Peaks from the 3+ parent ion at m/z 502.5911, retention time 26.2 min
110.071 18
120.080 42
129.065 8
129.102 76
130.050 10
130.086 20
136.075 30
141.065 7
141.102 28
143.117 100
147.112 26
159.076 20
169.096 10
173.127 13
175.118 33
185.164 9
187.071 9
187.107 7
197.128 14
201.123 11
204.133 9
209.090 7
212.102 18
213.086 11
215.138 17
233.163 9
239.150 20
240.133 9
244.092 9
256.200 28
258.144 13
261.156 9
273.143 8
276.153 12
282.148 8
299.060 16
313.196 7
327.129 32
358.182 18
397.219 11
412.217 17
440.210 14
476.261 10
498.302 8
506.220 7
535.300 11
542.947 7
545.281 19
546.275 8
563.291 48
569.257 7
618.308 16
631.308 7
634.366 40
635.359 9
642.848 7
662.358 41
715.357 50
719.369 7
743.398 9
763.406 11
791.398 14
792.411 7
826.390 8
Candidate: [+57.0215]-VRYSVEPDNIEK
Estimated confidence: 70%
Alternative assignments: none
Precursor neutral mass: 1504.751 Da
What each peak is:
ion	m/z
a1	129.102
y1-NH3	130.086
imm. Y	136.075
y1	147.112
y2-H2O	258.144
b4-H2O^2	273.143
y2	276.153
b4^2	282.148
b2	313.196
PDN internal	327.129
y6^2	358.182
PDNI internal	440.210
b3	476.261
b4-H2O	545.281
b4	563.291
PDNIE internal	569.257
y5	618.308
a5	634.366
b5	662.358
y6	715.357
a6	763.406
b6	791.398
y7-H2O	826.390

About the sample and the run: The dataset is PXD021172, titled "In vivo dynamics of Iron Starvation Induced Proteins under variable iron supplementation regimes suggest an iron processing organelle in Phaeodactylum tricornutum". Sample source (organism): Phaeodactylum tricornutum. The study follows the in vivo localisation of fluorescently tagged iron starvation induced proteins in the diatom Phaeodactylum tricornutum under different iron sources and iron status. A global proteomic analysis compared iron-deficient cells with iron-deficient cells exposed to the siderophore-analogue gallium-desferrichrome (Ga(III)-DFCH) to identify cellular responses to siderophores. Sample conditions: material: cells. Digestion was done with trypsin. Instrument: Q Exactive Plus.